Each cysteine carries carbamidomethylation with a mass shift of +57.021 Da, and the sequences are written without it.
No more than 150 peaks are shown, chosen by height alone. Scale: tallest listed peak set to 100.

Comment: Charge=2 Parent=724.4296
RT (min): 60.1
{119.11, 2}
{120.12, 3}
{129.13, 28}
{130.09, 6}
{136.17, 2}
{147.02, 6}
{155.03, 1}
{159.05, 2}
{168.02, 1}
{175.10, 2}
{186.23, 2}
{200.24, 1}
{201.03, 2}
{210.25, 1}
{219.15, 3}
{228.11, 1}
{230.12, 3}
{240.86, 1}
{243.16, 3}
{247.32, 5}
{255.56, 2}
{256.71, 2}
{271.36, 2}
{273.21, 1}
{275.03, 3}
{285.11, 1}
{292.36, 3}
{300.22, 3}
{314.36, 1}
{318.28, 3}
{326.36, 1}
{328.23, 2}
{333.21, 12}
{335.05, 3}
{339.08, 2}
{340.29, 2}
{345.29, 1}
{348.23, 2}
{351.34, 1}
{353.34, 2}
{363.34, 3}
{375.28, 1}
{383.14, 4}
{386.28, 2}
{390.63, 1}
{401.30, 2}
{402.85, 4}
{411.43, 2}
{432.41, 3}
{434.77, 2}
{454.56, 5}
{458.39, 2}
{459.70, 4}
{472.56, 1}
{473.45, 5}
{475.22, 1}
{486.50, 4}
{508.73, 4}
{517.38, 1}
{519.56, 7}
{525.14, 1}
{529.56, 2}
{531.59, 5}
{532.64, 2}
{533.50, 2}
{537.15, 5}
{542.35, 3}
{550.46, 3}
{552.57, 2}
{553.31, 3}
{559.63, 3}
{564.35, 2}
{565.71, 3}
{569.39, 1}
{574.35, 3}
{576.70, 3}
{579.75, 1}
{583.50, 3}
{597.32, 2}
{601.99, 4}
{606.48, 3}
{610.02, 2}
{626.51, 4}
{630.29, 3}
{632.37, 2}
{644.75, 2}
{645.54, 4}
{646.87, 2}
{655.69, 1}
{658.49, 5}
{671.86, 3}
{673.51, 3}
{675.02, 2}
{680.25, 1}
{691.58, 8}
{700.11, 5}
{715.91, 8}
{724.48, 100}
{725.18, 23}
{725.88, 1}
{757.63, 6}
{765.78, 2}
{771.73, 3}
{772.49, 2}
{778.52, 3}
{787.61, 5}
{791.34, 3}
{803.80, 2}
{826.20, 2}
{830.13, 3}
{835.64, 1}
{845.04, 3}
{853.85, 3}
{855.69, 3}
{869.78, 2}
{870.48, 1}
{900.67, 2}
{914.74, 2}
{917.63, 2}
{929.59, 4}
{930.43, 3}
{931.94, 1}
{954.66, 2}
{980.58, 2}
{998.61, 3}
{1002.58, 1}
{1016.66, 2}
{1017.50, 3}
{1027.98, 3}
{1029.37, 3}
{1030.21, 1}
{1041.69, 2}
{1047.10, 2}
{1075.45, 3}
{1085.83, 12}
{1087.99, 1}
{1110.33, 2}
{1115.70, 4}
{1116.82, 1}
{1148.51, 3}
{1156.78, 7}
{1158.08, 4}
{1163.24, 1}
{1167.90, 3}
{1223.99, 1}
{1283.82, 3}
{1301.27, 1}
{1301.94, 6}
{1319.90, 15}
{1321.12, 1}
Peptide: KYAGVGDIIVVSVK, 0.99
Calculated monoisotopic mass: 1446.8446 Da | Bond coverage: 10 of 13 | Protein: Large ribosomal subunit protein uL14 (rplN, A9W4T0) | Organism: Methylorubrum extorquens | Residues whose order the peaks leave open: G4-V5, G6-D7, S12-V13
Annotated peaks: y3 = 333.21; y4 = 432.41; y5 = 531.59; y6 = 644.75; y7 = 757.63; y9 = 929.59; y11 = 1085.83; y12 = 1156.78; y13 = 1319.90; b2 = 292.36; b3 = 363.34; b5 = 519.56; b7 = 691.58; b9 = 917.63; b10 = 1016.66; b11 = 1115.70; b13 = 1301.94; y1-H2O = 129.13; y6-H2O = 626.51; y8-NH3 = 855.69; b3-H2O = 345.29; b7-H2O = 673.51; b8-NH3 = 787.61; b9-NH3 = 900.67; b10-H2O = 998.61; b13-H2O = 1283.82; imm(Y) = 136.17; y5 iso1 = 532.64; y9 iso1 = 930.43; b11 iso1 = 1116.82

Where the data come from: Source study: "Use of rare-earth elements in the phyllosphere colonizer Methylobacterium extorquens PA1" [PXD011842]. Material from Methylorubrum extorquens PA1 was analysed. Sample details: strain: PA1; material: bacterial cells. The protein sample was treated with trypsin for digestion. Instrument used: Orbitrap Fusion. Fragmentation used: HCD. Fragment masses are of low resolution, good to about 0.5 m/z.